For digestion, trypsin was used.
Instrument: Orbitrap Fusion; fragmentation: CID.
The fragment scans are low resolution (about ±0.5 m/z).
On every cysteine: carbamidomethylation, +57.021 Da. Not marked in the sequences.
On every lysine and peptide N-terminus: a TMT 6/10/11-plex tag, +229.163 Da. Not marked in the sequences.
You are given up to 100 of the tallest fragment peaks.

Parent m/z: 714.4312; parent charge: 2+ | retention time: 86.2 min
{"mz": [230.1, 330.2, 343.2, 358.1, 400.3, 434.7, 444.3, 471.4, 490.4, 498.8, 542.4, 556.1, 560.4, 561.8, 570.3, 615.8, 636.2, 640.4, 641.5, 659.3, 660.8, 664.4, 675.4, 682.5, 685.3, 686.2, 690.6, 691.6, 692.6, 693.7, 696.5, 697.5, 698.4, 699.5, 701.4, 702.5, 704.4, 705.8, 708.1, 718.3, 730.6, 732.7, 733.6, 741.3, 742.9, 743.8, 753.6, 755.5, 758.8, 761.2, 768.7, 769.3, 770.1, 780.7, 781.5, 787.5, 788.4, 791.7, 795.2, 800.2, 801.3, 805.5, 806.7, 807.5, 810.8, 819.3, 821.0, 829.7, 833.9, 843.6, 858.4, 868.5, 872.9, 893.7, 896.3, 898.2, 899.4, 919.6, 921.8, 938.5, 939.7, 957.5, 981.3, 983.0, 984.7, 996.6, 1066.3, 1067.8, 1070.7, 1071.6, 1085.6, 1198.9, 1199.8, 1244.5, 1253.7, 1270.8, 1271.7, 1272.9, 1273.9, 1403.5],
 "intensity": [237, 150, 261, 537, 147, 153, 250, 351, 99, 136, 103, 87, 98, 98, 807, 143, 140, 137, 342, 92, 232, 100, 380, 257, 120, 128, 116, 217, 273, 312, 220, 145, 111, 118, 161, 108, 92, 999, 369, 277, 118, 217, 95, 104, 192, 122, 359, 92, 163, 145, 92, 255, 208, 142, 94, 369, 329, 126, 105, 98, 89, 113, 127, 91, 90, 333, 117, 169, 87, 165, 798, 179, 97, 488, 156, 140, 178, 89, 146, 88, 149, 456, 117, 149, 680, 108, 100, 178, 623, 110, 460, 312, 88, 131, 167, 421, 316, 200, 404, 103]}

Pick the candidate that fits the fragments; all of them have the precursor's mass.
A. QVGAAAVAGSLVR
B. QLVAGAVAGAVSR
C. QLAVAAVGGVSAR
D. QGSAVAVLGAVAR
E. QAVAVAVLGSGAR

Option B.

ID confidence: 0.99
What each peak is:
330.2,a1+ or y7++
343.2,y3-H2O+
358.1,b1+
471.4,b2+
542.4,a3+
560.4,y6+
570.3,b3+
641.5,b4+
659.3,y7+
705.8,prec-H2O++
730.6,y8+
769.3,b6+ or y9-H2O+
787.5,y9+
858.4,y10+
868.5,b7+
939.7,b8+
957.5,y11+
996.6,b9+
1067.8,b10+
1070.7,y12+
1071.6,y12+ iso1
1253.7,b12+